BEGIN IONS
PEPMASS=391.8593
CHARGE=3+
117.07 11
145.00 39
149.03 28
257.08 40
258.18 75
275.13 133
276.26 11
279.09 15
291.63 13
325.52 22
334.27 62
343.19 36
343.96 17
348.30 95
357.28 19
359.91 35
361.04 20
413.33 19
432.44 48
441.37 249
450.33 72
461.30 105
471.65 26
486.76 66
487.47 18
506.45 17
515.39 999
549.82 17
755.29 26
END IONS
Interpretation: GSGFHNIADQK (99%)
Modifications: none
Chemical formula: C50H76N16O17
Calculated monoisotopic mass: 1172.5574 Da
Error: -1.2 ppm
Share of listed intensity explained: 80%
Cleavages seen: 4 of 10
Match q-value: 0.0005
From protein: Ribose import binding protein RbsB (rbsB, P36949)
Residues whose order the peaks leave open: G1-S2, F4-I7, A8-D9, Q10-K11
Ion assignments: 275.13 -> y2 +QK, 461.30 -> y4 +AD, 486.76 -> y8²⁺, 515.39 -> y9²⁺ +G, 145.00 -> b2 +GS, 450.33 -> b9²⁺, 257.08 -> y2-H2O, 258.18 -> y2-NH3, 348.30 -> b7-H2O²⁺, 441.37 -> b9-H2O²⁺

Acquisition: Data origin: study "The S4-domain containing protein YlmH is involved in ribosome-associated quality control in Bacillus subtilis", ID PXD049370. The sample material stems from Bacillus subtilis subsp. subtilis str. 168. Conditions of this sample: strain: 168; material: cells; medium: LB; extract: anti-FLAG affinity pull-down, in-gel tryptic digest. The sample was digested using trypsin. The instrument used was Q Exactive Plus. Fragment tolerance: 0.5 m/z.